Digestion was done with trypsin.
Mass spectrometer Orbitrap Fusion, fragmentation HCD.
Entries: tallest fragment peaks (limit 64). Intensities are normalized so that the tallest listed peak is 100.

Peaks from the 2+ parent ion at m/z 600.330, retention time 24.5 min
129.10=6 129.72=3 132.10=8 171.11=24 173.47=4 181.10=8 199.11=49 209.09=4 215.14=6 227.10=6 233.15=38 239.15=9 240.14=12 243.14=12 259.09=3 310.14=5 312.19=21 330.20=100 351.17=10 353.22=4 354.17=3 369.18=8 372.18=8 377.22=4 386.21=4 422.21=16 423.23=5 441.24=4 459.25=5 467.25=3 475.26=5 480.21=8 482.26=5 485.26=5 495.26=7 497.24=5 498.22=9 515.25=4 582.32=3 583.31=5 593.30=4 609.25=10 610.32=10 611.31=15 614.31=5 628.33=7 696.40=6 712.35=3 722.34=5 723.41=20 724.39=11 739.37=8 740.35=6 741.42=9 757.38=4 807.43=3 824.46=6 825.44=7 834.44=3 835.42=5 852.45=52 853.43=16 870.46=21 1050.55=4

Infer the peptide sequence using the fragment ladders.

The precursor at m/z 600.330, charge 2+, has a neutral mass of 1198.645 Da.

y series (read from the C-terminus; start 19.018, water plus a proton):
y1 132.10: +113.08 = L/I
y2 233.15: +101.05 = T
y3 330.20: +97.05 = P
y4 459.25: +129.05 = E
Delta (MH+ - last y): 740.40 = a gap (residues unknown)

b fragments, read from the N-terminus, starting with one proton (1.007):
b(n) 386.21: +385.20 = a gap (residues unknown)
b(n) 515.25: +129.04 = E
b(n) 628.33: +113.08 = L/I
b(n) 741.42: +113.09 = L/I
b(n) 870.46: +129.04 = E
Gap between the last b ion and the whole peptide (MH+, less water): 311.18 = a gap (residues unknown)

Result: [gap 385.20]ELLEPTL, incomplete where a mass is shown. I and L are not distinguished.

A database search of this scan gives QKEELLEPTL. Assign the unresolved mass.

QKE accounts for the 385.20 gap (calc. 385.196).
The peptide's calculated mass is 1198.645 Da.

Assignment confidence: 99%
Fragment assignments: 132.10 y1 | 233.15 y2 | 330.20 y3 | 459.25 y4 | 386.21 b3 | 515.25 b4 | 628.33 b5 | 741.42 b6 | 870.46 b7 | 215.14 y2-H2O | 312.19 y3-H2O | 441.24 y4-H2O | 239.15 b2-H2O | 240.14 b2-NH3 | 369.18 b3-NH3 | 497.24 b4-H2O | 498.22 b4-NH3 | 610.32 b5-H2O | 611.31 b5-NH3 | 723.41 b6-H2O | 724.39 b6-NH3 | 852.45 b7-H2O | 853.43 b7-NH3 | 475.26 b8-H2O^2+ | 1050.55 b9-H2O | 171.11 int(PT-CO) | 181.10 int(PT-H2O) | 199.11 int(PT) | 209.09 int(EP-H2O) | 227.10 int(EP) | 243.14 int(EL) | 259.09 int(EE) | 354.17 int(EEL-H2O) | 372.18 int(EEL) | 485.26 int(EELL)